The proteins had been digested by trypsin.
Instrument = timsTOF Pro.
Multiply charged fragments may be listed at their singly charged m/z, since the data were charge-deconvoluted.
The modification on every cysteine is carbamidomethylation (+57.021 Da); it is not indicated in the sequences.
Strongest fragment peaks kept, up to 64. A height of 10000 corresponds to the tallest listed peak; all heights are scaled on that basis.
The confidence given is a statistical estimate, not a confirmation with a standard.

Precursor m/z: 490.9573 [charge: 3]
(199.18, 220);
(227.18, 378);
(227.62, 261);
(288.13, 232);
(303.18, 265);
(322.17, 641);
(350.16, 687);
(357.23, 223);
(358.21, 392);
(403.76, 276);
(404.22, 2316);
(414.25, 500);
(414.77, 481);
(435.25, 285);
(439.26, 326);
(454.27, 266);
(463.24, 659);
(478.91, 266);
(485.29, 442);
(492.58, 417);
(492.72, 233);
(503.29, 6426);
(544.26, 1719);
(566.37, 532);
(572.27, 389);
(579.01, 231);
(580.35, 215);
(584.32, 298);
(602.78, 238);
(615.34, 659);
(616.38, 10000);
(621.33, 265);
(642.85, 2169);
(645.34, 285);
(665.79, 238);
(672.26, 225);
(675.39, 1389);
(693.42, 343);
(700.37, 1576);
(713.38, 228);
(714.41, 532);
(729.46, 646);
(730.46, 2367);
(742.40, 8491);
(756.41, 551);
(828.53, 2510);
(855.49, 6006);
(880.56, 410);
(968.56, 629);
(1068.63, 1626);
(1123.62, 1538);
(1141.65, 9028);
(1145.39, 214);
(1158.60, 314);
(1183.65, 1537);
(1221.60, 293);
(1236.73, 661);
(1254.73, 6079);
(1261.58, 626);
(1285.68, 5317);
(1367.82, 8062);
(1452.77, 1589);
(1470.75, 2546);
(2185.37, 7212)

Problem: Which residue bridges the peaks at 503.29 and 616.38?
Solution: A difference of 113.09 is observed; it matches leucine or isoleucine (L/I), residue mass 113.08.

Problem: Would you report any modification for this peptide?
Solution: Nope.

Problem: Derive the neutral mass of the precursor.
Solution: That works out to 1469.850 Da: (m/z − 1.00728) × 3.

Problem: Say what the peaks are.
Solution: y2 +QR (303.18), y3 +T (404.22), y4 +V (503.29), y5 +L (616.38), y6 +L (729.46), y7 +V (828.53), y7++ (414.77), b4 (544.26), b5++ +V (322.17), b6 +V (742.40), b7 +L (855.49), b8 +L (968.56), y10-H2O (1183.65), a6 (714.41)

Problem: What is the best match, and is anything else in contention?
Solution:
* LRNCVVLLVTQR: 99%

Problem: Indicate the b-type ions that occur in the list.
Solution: b4, b5, b6, b7 and b8.